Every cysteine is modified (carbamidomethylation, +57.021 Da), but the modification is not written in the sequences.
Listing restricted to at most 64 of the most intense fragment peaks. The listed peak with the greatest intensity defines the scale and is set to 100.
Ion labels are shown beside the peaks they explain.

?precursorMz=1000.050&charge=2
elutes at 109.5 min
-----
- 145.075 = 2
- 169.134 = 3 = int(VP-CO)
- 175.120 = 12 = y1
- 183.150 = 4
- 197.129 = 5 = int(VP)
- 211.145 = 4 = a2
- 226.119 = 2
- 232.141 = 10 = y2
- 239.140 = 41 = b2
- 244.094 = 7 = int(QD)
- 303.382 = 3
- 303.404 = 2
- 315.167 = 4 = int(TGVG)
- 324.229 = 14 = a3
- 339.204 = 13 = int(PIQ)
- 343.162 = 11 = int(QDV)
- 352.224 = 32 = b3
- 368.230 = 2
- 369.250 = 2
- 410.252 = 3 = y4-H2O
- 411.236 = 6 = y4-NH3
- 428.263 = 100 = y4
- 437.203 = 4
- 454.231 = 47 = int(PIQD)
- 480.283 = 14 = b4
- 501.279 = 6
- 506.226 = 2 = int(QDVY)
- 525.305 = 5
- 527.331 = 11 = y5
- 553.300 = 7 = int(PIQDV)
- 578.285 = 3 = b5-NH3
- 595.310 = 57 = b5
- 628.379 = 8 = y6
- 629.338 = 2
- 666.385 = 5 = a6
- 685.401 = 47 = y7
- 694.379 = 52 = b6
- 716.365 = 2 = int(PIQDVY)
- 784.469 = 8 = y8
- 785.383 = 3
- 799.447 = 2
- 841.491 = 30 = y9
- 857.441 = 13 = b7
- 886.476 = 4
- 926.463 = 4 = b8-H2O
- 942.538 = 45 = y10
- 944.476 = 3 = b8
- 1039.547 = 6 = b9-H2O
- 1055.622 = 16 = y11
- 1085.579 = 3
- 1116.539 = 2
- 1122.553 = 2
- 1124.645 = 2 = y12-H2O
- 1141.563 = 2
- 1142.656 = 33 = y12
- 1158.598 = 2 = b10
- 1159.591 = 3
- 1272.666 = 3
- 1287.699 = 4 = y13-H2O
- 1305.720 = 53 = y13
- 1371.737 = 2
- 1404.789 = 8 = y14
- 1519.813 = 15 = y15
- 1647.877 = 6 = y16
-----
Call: (+27.99)-LPIQDVYSITGVGTVPVGR - 90%
Chemical formula: C90H147N23O28
Calculated mass: 1998.0786 Da
Matched intensity: 92%
Backbone bonds with an ion: 16 of 18
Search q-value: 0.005
Taxon: Methanococcus maripaludis
Neutral mass: 1998.085 Da
Stretches of unproven order: L1-P2, P16-V17

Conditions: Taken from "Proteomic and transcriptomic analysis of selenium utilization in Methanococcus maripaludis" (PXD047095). The biological material was derived from Methanococcus maripaludis. The study asks which genes and proteins of the methanogenic archaeon Methanococcus maripaludis respond to selenium supply. Five replicate cultures grown with selenite (culture 0) were serially passaged eight times in selenium-free medium (cultures 1 to 8), and the proteome and transcriptome of selenium-adequate and selenium-depleted cells were compared. Selenium sources and putative transporter mutants were further tested with a reporter strain. Experimental condition: strain: JJ (DSM 2067); genome: CP026606; material: cells; medium: McSe medium. Digestion: trypsin. How were the spectra acquired? On Q Exactive, using HCD.